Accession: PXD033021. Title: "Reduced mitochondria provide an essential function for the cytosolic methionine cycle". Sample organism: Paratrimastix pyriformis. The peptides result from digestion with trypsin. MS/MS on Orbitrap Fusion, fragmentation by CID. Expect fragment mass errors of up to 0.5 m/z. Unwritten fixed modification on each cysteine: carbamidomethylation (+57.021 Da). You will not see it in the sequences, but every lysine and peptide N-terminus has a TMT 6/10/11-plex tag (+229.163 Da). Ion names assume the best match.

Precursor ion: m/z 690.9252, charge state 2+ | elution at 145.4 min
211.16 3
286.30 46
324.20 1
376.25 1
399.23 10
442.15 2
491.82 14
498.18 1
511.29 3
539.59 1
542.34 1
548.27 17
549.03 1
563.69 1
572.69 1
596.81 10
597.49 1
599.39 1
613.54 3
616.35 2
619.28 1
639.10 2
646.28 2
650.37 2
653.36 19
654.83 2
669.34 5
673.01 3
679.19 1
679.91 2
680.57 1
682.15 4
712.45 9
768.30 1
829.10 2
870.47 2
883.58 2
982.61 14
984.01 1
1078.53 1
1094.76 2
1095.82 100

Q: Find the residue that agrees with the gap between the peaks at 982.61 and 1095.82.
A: The difference is 113.21, which corresponds to leucine or isoleucine (L/I), residue mass 113.08.

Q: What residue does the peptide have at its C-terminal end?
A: Glycine, written G.

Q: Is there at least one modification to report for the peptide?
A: None.

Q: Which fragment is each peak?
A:
- 286.30: y3
- 399.23: y4
- 669.34: y7
- 613.54: b4
- 712.45: b5
- 982.61: b8
- 1095.82: b9
- 682.15: precursor-H2O 2+

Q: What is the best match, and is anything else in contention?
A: {"AQLAVGNVLPIG": "99%"}

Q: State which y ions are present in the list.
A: y3, y4 and y7.

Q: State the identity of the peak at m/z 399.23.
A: Assignment for m/z 399.23: y4, i.e. the last 4 residues (LPIG), charge 1+.

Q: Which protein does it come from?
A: 60S ribosomal protein L8-3 (PAPYR_2809, A0ABQ8UP62), residues 587 to 598.